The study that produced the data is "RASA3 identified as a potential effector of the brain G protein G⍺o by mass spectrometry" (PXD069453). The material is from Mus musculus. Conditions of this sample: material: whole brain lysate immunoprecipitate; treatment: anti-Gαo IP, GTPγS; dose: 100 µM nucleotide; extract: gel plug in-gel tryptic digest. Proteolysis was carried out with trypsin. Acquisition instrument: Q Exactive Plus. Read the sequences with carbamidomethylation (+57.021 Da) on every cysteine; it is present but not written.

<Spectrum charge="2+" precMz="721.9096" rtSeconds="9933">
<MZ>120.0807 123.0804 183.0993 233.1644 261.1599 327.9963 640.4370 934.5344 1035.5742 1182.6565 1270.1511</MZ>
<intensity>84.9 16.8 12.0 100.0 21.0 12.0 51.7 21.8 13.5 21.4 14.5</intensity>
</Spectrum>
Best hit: IFFTYMPLLGLK, probability 90%
Calculated mass: 1441.8043 Da
Precursor error: +0.2 ppm
Share of listed intensity explained: 85%
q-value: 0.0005
Source protein: Acyl-CoA (8-3)-desaturase (Fads1, Q920L1)
Protein positions: 309-320
Taxon: Mus musculus
Fragment annotation:
| m/z | ion |
|---|---|
| 640.4370 | y_6 |
| 934.5344 | y_8 +YM |
| 1035.5742 | y_9 +T |
| 1182.6565 | y_10 +F |
| 261.1599 | b_2 +IF |
| 233.1644 | a_2 |
| 120.0807 | immonium F |